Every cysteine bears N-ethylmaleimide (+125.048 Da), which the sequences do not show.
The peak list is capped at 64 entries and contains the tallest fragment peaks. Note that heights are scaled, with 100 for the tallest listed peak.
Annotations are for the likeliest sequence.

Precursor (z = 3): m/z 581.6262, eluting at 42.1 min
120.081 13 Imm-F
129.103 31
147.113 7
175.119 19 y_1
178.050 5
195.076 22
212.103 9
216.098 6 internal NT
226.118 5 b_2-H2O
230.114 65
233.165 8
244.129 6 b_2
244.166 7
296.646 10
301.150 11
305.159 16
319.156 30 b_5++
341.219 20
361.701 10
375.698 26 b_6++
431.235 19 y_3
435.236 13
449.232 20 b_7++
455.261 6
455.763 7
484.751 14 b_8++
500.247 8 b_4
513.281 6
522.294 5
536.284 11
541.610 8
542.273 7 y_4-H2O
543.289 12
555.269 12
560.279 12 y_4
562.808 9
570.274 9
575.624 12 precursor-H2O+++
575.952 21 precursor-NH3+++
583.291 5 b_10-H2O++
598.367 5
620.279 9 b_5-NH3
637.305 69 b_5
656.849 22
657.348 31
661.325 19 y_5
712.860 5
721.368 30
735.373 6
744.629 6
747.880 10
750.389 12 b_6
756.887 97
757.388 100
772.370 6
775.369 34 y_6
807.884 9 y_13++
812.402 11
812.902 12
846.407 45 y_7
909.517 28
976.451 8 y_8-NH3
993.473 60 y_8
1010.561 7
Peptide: KDQQHIFANTEQQR
Chance of being right: 0.99
Close rivals: none found
Bonds covered: 11 of 13
Protein match: GIGYF family protein Gyf (Gyf, Q7KQM6)
Residues: 799-812
Protein's organism: Drosophila melanogaster
Observed mass: 1741.857 Da
Order taken from the database: none

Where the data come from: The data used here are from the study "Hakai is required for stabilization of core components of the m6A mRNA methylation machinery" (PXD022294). The sample was taken from Drosophila melanogaster. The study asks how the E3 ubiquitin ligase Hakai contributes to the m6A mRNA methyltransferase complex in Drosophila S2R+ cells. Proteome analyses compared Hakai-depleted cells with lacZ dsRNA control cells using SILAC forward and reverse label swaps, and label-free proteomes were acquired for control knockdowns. Conditions of this sample: strain: S2R+; material: cells; genotype: control knockdown (lacZ dsRNA). Protein digestion was performed with trypsin. Instrument: Q Exactive Plus, HCD.